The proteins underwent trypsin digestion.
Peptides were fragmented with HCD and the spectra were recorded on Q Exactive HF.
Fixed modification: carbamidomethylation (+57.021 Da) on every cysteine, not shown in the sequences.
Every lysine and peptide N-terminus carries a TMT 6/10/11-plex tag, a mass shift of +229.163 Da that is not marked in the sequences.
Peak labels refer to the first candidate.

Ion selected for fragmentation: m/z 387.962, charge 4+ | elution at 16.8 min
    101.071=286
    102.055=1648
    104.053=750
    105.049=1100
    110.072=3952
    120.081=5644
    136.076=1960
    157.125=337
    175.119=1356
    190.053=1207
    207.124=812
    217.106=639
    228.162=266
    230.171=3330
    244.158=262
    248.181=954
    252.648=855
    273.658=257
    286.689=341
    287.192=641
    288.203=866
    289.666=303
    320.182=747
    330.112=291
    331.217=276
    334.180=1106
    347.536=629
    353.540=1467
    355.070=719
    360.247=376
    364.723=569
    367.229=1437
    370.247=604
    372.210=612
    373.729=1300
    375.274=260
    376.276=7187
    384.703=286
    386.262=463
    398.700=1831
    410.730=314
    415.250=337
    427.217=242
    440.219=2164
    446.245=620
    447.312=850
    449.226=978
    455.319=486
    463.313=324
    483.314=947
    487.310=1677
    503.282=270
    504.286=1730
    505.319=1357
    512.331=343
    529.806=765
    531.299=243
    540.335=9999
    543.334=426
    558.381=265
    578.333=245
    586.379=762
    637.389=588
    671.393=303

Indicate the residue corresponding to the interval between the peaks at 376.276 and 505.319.
The residue matching the gap of 129.043 is glutamate (E), residue mass 129.043.

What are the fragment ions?
  376.28 y(1)
  505.32 y(2)
  367.23 b(1)
  504.29 b(2)
  252.65 b(2)++
  334.18 b(3)++
  398.70 b(4)++
  449.23 b(5)++
  487.31 y(2)-H2O
  244.16 y(2)-H2O++
  440.22 b(5)-H2O++
  102.06 imm. E
  110.07 imm. H
  120.08 imm. F
  136.08 imm. Y
  230.17 intact tag

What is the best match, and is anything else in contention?
HHYETFEK
Est. probability: 0.99
Alternatives: none found

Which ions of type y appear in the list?
y1 and y2.

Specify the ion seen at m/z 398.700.
At m/z 398.700: b(4)++, corresponding to the first 4 residues (HHYE), charge 2+.

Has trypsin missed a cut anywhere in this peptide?
Missed cleavages: none.